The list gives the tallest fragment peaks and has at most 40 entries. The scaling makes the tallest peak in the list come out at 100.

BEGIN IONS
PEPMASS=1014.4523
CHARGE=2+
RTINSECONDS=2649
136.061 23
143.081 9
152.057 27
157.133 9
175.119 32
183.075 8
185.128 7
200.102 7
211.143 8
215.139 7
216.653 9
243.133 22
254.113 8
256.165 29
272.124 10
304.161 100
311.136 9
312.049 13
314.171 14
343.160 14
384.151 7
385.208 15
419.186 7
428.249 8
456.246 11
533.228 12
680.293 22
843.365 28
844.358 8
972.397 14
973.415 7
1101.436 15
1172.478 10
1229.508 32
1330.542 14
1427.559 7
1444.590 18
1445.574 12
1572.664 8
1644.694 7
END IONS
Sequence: AAIEAQNTGAEEYFNDER
Estimated probability: 99%
PTMs: none
Calculated monoisotopic mass: 2026.8868 Da
Precursor mass error: +1.6 ppm
Explained intensity: 74%
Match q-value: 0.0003
Protein match: Uncharacterized protein (PROFUN_08292, A0A2P6NK07)
Protein's organism: Planoprotostelium fungivorum
Measured neutral mass: 2026.890 Da
Ions assigned:
* 304.16 = y2
* 1229.51 = y10
* 175.12 = y1
* 256.17 = b3
* 843.37 = y6
* 243.13 = internal IE
* 680.29 = y5
* 1444.59 = y12
* 385.21 = b4
* 1101.44 = y8
* 1330.54 = y11
* 314.17 = internal AIE
* 972.40 = y7
* 533.23 = y4
* 456.25 = b5
* 1172.48 = y9
* 311.14 = internal YF
* 143.08 = b2
* 157.13 = internal AI-CO
* 1572.66 = y13
* 428.25 = a5
* 1427.56 = y12-NH3
* 215.14 = internal IE-CO
* 419.19 = y3
* 200.10 = internal AQ
* 185.13 = internal AI

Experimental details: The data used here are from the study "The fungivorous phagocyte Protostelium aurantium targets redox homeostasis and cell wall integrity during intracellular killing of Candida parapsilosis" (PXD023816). Species listed for the study: Lodderomyces parapsilosis and Planoprotostelium fungivorum. Enzyme: trypsin. Mass spectrometer used: Q Exactive HF.